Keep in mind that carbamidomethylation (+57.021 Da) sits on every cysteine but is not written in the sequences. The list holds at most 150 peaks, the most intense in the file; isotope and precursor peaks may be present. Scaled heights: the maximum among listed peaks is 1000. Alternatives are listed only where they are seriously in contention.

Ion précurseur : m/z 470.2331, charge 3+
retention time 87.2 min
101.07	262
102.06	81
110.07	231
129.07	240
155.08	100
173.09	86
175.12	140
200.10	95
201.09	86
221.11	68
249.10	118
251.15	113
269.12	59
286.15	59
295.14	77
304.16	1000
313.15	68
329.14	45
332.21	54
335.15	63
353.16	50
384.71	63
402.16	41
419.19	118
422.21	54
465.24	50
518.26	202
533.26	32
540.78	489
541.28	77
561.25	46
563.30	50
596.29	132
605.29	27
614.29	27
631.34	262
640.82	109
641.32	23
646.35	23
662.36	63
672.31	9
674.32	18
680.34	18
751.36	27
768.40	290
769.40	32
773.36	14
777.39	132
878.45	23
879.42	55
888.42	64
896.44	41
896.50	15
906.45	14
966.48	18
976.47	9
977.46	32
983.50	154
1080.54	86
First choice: GAAEPSQHLVDER [0.99]
Mods: none
Formula: C58H93N19O22
Precursor mass error: +2.3 ppm
Matched intensity: 81%
Backbone bonds with an ion: 11 of 12
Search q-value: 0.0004
Precursor neutral mass: 1407.677 Da
Order not shown by the fragments: G1-A2
Peaks accounted for: 101.07 -> a2, 110.07 -> imm(H), 129.07 -> b2, 173.09 -> int AE-CO, 175.12 -> y1, 200.10 -> b3, 201.09 -> int AE, 251.15 -> int HL, 286.15 -> y2-H2O, 295.14 -> int PSQ-H2O, 304.16 -> y2, 313.15 -> int PSQ, 329.14 -> b4, 384.71 -> y6²⁺, 402.16 -> y3-NH3, 419.19 -> y3, 518.26 -> y4, 540.78 -> y9²⁺, 541.28 -> y9²⁺ 13C, 563.30 -> int PSQHL, 596.29 -> y10-H2O²⁺, 605.29 -> y10²⁺, 631.34 -> y5, 640.82 -> y11²⁺, 641.32 -> y11²⁺ 13C, 662.36 -> int PSQHLV, 751.36 -> y6-NH3, 768.40 -> y6, 769.40 -> y6 13C, 878.45 -> y7-H2O, 879.42 -> y7-NH3, 896.44 -> y7, 966.48 -> y8-NH3, 983.50 -> y8, 1080.54 -> y9

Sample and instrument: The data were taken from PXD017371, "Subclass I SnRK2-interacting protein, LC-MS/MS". The sample is from Arabidopsis thaliana. Conditions of this sample: material: seedlings, GFP immunoprecipitate; extract: anti-GFP co-immunoprecipitation. Proteolysis was carried out with trypsin. What were the spectra measured on? TripleTOF 5600.